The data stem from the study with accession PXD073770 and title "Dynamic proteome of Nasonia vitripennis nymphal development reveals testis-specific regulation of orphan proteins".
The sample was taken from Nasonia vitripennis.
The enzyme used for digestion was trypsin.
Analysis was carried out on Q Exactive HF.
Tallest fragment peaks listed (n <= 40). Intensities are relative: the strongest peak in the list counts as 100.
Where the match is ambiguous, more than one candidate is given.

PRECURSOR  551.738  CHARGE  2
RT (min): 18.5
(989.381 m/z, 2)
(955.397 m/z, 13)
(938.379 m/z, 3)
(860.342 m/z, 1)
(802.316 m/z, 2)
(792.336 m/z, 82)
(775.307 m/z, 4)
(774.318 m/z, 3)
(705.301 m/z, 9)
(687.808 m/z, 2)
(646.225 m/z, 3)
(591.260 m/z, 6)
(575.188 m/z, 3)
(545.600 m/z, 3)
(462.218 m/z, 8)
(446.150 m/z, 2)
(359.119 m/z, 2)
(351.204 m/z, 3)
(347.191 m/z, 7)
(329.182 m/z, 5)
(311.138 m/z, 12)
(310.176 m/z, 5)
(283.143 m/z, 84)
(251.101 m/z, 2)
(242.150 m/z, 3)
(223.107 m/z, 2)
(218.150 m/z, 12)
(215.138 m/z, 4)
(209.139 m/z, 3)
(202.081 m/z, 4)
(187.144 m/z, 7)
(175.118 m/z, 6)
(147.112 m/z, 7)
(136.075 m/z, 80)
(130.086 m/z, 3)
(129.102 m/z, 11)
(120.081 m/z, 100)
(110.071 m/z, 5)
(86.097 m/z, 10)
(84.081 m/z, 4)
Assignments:
147.11 y1 +K
218.15 y2 +A
347.19 y3 +E
462.22 y4 +D
591.26 y5 +E
705.30 y6 +N
792.34 y7 +S
955.40 y8 +Y
311.14 b2 +FY
129.10 y1-H2O
130.09 y1-NH3
329.18 y3-H2O
774.32 y7-H2O
775.31 y7-NH3
938.38 y8-NH3
283.14 a2
202.08 internal SN
223.11 internal YS-CO
251.10 internal YS
359.12 internal NED
446.15 internal SNED
84.08 imm. K-NH3
120.08 imm. F
136.08 imm. Y
Peptide matches:
  FYSNEDEAK [almost certain, 99%]
Calculated monoisotopic mass: 1101.4615 Da
Matched intensity: 88%
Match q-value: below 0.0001
Organism: Nasonia vitripennis
Neutral mass: 1101.461 Da